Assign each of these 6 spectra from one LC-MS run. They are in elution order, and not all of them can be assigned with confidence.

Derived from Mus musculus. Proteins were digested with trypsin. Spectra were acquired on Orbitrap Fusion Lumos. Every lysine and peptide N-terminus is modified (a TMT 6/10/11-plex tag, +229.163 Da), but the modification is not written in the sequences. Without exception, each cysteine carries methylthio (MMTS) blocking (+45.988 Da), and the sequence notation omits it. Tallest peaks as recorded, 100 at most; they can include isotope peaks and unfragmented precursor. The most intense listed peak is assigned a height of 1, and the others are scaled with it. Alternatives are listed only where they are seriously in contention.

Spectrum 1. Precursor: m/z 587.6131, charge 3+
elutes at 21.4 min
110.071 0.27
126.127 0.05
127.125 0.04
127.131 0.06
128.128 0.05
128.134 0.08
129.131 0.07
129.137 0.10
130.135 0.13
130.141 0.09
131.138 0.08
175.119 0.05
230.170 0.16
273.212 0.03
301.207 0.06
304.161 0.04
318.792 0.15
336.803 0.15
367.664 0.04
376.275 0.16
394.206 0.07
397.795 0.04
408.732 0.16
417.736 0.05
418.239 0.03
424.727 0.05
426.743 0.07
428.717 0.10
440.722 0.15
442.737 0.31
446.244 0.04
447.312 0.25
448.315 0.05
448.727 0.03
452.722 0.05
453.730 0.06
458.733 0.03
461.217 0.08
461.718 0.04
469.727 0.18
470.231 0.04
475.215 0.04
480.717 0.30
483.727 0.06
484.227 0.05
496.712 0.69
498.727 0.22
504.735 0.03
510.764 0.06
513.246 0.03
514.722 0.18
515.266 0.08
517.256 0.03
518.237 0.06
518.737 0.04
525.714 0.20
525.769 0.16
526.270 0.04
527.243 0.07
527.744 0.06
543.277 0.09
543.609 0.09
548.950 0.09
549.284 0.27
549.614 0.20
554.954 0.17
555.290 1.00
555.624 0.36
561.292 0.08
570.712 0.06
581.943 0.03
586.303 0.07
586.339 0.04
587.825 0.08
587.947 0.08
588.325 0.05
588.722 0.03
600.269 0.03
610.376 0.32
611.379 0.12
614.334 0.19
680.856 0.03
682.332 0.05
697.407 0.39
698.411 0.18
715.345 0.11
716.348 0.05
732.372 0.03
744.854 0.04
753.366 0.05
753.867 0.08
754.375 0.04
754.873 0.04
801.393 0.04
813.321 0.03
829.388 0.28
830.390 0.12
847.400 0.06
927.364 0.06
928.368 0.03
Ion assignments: 376.28: y(1) | 447.31: y(2) | 610.38: y(3) | 697.41: y(4) | 417.74: y(5)(2+) | 446.24: b(2) | 813.32: b(5) | 927.36: b(6) | 408.73: y(5)-H2O(2+) | 515.27: b(3)-H3PO4 | 715.35: b(5)-H3PO4 | 829.39: b(6)-H3PO4 | 483.73: b(7)-H3PO4(2+) | 527.24: b(8)-H3PO4(2+) | 554.95: prec-H3PO4(3+) | 110.07: imm. H | 230.17: cleaved tag | 126.13: reporter | 127.13: reporter | 127.13: reporter | 128.13: reporter | 128.13: reporter | 129.13: reporter | 129.14: reporter | 130.14: reporter | 130.14: reporter | 131.14: reporter | 418.24: y(5)(2+)+i | 448.32: y(2)+i | 484.23: b(7)-H3PO4(2+)+i | 527.74: b(8)-H3PO4(2+)+i | 611.38: y(3)+i | 698.41: y(4)+i | 716.35: b(5)-H3PO4+i | 830.39: b(6)-H3PO4+i | 928.37: b(6)+i
Best hit: SES[Phospho]AENHSYAK (99%)

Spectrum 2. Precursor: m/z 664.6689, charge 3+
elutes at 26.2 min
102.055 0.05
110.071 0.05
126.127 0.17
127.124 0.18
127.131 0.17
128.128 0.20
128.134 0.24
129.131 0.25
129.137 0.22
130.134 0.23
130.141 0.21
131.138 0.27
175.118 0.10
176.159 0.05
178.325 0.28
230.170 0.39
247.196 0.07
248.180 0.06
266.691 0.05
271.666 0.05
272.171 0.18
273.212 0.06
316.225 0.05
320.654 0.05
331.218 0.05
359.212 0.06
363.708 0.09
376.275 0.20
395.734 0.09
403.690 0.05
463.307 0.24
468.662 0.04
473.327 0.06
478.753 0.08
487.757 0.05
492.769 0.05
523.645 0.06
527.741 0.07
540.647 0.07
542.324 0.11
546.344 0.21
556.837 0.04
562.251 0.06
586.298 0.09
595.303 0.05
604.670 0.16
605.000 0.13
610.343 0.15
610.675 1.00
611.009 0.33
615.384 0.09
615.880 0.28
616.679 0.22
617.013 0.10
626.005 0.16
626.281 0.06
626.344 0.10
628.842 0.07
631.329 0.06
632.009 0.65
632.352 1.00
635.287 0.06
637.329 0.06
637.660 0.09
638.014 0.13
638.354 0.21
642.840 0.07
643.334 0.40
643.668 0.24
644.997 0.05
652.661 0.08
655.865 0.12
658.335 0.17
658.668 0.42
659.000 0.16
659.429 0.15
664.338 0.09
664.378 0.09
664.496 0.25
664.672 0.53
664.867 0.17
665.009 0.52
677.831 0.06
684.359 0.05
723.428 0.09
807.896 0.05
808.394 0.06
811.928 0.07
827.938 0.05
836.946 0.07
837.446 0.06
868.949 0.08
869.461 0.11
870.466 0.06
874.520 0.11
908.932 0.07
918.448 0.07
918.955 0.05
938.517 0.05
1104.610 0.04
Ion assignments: 376.28: y(1) | 463.31: y(2) | 610.34: y(3) | 723.43: y(4) | 938.52: y(6) | 320.65: b(3)(2+) | 527.74: b(7)(2+) | 635.29: b(9)(2+) | 546.34: y(3)-CH4SO | 659.43: y(4)-CH4SO | 874.52: y(6)-CH4SO | 1104.61: y(8)-CH4SO | 542.32: b(3)-H3PO4 | 271.67: b(3)-H3PO4(2+) | 363.71: b(5)-H3PO4(2+) | 403.69: b(5)-H2O(2+) | 478.75: b(7)-H3PO4(2+) | 562.25: b(8)-H2O(2+) | 586.30: b(9)-H3PO4(2+) | 626.28: b(9)-H2O(2+) | 642.84: b(10)-H3PO4(2+) | 632.01: prec-H3PO4(3+) | 643.33: prec-CH4SO(3+) | 658.67: prec-H2O(3+) | 102.06: imm. E | 230.17: cleaved tag | 126.13: reporter | 127.12: reporter | 127.13: reporter | 128.13: reporter | 128.13: reporter | 129.13: reporter | 129.14: reporter | 130.13: reporter | 130.14: reporter | 131.14: reporter | 643.67: prec-CH4SO(3+)+i | 659.00: prec-H2O(3+)+i
Best hit: SRS[Phospho]PSTESQLM[Oxidation]SK (75%) or S[Phospho]RSPSTESQLM[Oxidation]SK (25%)
The peaks do not settle the modification site.

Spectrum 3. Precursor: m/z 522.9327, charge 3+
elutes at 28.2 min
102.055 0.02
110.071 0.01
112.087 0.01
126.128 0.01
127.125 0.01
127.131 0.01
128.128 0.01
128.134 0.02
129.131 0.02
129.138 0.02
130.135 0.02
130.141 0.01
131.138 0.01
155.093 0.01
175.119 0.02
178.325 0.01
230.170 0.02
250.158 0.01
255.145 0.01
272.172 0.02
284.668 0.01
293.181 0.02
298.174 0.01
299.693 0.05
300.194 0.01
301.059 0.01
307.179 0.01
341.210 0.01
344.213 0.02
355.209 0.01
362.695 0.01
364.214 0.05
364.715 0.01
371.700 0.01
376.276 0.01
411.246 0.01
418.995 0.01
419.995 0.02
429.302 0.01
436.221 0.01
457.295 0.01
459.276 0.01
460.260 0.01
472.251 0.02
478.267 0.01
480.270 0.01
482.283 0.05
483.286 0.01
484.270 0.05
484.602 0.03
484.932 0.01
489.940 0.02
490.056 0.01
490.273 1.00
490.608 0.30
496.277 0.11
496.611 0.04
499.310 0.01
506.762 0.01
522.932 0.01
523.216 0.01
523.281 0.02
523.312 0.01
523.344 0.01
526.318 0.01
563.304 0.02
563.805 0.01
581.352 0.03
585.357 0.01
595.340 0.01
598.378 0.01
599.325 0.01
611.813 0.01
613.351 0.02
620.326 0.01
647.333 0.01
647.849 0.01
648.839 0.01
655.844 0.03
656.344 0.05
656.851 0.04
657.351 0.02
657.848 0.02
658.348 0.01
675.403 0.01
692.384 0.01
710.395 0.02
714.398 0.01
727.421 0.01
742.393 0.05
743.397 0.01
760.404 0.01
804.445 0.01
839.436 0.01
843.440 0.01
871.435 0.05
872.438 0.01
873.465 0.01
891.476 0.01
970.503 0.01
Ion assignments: 175.12: y(1) | 272.17: y(2) | 499.31: y(4) | 250.16: y(4)(2+) | 598.38: y(5) | 299.69: y(5)(2+) | 727.42: y(6) | 364.21: y(6)(2+) | 472.25: y(8)(2+) | 344.21: b(1) | 457.30: b(2) | 255.15: y(2)-NH3 | 411.25: y(3)-NH3 | 482.28: y(4)-NH3 | 581.35: y(5)-NH3 | 710.40: y(6)-NH3 | 355.21: y(6)-H2O(2+) | 839.44: y(7)-NH3 | 506.76: y(9)-H3PO4(2+) | 563.30: y(10)-H3PO4(2+) | 526.32: b(3)-H3PO4 | 613.35: b(4)-H3PO4 | 742.39: b(5)-H3PO4 | 871.44: b(6)-H3PO4 | 970.50: b(7)-H3PO4 | 599.33: b(9)-H3PO4(2+) | 647.85: b(10)-H3PO4(2+) | 429.30: a(2) | 490.27: prec-H3PO4(3+) | 522.93: prec(3+) | 102.06: imm. E | 112.09: imm. R-NH3 | 230.17: cleaved tag | 126.13: reporter | 127.13: reporter | 127.13: reporter | 128.13: reporter | 128.13: reporter | 129.13: reporter | 129.14: reporter | 130.14: reporter | 130.14: reporter | 131.14: reporter | 300.19: y(5)(2+)+i | 364.72: y(6)(2+)+i | 483.29: y(4)-NH3+i | 490.61: prec-H3PO4(3+)+i | 563.81: y(10)-H3PO4(2+)+i | 743.40: b(5)-H3PO4+i | 872.44: b(6)-H3PO4+i
Best hit: NLS[Phospho]SEEVARPR (95%)

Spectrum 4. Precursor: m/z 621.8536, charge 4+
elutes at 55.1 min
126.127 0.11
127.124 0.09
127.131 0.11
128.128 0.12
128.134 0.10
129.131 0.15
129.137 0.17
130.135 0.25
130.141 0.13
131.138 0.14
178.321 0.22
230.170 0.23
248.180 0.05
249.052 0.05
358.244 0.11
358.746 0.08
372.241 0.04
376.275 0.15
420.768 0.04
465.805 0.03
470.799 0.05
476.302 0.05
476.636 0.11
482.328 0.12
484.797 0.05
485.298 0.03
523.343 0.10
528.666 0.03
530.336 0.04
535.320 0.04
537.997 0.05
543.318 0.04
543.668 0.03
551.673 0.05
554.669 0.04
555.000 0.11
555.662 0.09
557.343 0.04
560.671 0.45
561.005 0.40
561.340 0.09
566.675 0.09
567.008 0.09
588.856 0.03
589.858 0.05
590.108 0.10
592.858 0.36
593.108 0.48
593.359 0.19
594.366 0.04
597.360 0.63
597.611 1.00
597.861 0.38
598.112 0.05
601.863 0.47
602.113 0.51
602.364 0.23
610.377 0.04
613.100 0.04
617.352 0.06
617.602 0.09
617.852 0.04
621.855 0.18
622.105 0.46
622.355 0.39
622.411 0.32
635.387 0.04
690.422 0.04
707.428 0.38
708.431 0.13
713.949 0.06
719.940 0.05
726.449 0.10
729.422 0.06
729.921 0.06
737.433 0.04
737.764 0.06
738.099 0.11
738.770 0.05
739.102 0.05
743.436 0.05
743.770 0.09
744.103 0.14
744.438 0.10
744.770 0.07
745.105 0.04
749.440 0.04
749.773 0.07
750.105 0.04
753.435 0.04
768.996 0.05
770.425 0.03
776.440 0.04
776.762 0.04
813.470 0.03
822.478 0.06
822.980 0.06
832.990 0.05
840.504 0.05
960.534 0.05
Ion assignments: 376.28: y(1) | 523.34: y(2) | 610.38: y(3) | 707.43: y(4) | 372.24: b(4)(2+) | 420.77: b(5)(2+) | 484.80: b(6)(2+) | 535.32: b(7)(2+) | 713.95: b(8)(2+) | 476.30: b(8)(3+) | 960.53: y(7)-H3PO4 | 822.48: y(11)-H3PO4(2+) | 482.33: b(2)-NH3 | 726.45: b(4)-NH3 | 840.50: b(11)-H3PO4(2+) | 597.36: prec-H3PO4(4+) | 617.35: prec-H2O(4+) | 617.60: prec-NH3(4+) | 621.86: prec(4+) | 230.17: cleaved tag | 126.13: reporter | 127.12: reporter | 127.13: reporter | 128.13: reporter | 128.13: reporter | 129.13: reporter | 129.14: reporter | 130.14: reporter | 130.14: reporter | 131.14: reporter | 485.30: b(6)(2+)+i | 597.61: prec-H3PO4(4+)+i | 597.86: prec-H3PO4(4+)+2i | 598.11: prec-H3PO4(4+)+3i | 617.85: prec-NH3(4+)+i | 622.11: prec(4+)+i | 622.36: prec(4+)+2i | 708.43: y(4)+i | 822.98: y(11)-H3PO4(2+)+i
Best hit: RLPFPQTKPSS[Phospho]PSFK (65%) or RLPFPQTKPS[Phospho]SPSFK (30%)
The peaks do not settle the modification site.

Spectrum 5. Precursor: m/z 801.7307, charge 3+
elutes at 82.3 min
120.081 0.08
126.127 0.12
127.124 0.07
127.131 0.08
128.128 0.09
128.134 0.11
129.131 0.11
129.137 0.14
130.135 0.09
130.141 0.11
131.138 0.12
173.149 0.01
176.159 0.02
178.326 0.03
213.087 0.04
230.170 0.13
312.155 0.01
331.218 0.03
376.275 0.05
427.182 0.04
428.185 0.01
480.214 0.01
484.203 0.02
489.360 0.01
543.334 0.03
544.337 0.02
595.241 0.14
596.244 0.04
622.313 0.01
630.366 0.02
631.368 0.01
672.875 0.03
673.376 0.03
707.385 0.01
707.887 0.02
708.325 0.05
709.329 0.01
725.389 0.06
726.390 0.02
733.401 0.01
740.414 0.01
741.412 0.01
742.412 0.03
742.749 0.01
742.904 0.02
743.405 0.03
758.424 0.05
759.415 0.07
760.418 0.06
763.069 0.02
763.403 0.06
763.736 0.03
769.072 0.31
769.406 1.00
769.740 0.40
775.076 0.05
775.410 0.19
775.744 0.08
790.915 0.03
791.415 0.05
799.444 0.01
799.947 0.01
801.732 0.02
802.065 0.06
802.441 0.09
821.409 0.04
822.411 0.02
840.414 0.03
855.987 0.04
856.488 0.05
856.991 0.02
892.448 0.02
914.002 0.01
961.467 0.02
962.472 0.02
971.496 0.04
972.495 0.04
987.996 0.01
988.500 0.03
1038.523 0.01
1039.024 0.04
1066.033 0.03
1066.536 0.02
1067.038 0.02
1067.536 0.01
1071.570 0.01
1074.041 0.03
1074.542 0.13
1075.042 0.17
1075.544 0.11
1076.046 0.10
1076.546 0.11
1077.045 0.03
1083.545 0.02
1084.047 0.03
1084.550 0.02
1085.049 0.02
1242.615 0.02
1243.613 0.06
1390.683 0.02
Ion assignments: 376.28: y(1) | 489.36: y(2) | 725.39: y(4) | 840.41: y(5) | 672.88: y(7)(2+) | 331.22: b(1) | 480.21: b(2) | 595.24: b(3) | 708.33: b(4) | 821.41: b(5) | 892.45: b(6) | 742.90: y(9)-H3PO4(2+) | 799.44: y(10)-H3PO4(2+) | 855.99: y(11)-H3PO4(2+) | 988.00: y(13)-H3PO4(2+) | 961.47: b(7)-H3PO4 | 733.40: b(9)-H3PO4(2+) | 790.92: b(10)-H3PO4(2+) | 769.07: prec-H3PO4(3+) | 801.73: prec(3+) | 120.08: imm. F | 230.17: cleaved tag | 126.13: reporter | 127.12: reporter | 127.13: reporter | 128.13: reporter | 128.13: reporter | 129.13: reporter | 129.14: reporter | 130.14: reporter | 130.14: reporter | 131.14: reporter | 596.24: b(3)+i | 673.38: y(7)(2+)+i | 709.33: b(4)+i | 726.39: y(4)+i | 743.41: y(9)-H3PO4(2+)+i | 791.42: b(10)-H3PO4(2+)+i | 799.95: y(10)-H3PO4(2+)+i | 822.41: b(5)+i | 856.49: y(11)-H3PO4(2+)+i | 856.99: y(11)-H3PO4(2+)+2i | 962.47: b(7)-H3PO4+i | 988.50: y(13)-H3PO4(2+)+i
Best hit: TCDLLAS[Phospho]FKDSCLK (99%)

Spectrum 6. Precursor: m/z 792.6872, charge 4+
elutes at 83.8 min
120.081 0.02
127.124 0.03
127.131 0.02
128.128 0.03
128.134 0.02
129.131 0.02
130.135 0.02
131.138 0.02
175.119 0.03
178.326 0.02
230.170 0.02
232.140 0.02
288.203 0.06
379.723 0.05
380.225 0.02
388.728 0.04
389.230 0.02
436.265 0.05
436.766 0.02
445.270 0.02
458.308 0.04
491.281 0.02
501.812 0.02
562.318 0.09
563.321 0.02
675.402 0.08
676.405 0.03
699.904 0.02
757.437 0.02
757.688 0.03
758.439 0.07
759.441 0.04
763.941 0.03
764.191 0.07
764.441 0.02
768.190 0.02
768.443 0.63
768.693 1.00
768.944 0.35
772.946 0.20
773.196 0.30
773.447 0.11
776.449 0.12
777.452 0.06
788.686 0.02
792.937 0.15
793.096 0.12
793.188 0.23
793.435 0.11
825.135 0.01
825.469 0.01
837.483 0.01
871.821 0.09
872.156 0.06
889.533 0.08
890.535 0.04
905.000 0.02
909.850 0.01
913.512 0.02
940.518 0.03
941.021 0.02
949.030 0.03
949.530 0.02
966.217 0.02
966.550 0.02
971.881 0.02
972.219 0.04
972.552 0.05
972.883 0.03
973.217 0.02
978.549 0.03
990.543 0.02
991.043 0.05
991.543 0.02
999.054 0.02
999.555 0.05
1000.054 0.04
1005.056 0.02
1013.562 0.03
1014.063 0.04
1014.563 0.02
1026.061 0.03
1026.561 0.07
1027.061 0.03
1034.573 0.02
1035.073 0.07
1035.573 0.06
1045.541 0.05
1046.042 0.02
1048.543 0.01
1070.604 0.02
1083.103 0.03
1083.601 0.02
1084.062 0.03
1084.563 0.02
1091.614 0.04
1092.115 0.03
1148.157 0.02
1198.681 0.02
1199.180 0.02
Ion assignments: 175.12: y(1) | 232.14: y(2) | 458.31: y(4) | 491.28: b(3) | 562.32: b(4) | 675.40: b(5) | 776.45: b(6) | 889.53: b(7) | 999.05: y(19)-H3PO4(2+) | 758.44: b(6)-H2O | 768.19: prec-H3PO4(4+) | 120.08: imm. F | 230.17: cleaved tag | 127.12: reporter | 127.13: reporter | 128.13: reporter | 128.13: reporter | 129.13: reporter | 130.14: reporter | 131.14: reporter | 563.32: b(4)+i | 676.41: b(5)+i | 759.44: b(6)-H2O+i | 777.45: b(6)+i | 890.54: b(7)+i | 999.56: y(19)-H3PO4(2+)+i | 1000.05: y(19)-H3PO4(2+)+2i
Best hit: GGFALTLLATAEAARPQGLFTRGT[Phospho]LLGR (50%) or GGFALTLLATAEAARPQGLFT[Phospho]RGTLLGR (25%) or GGFALTLLAT[Phospho]AEAARPQGLFTRGTLLGR (15%)
The peaks do not settle the modification site.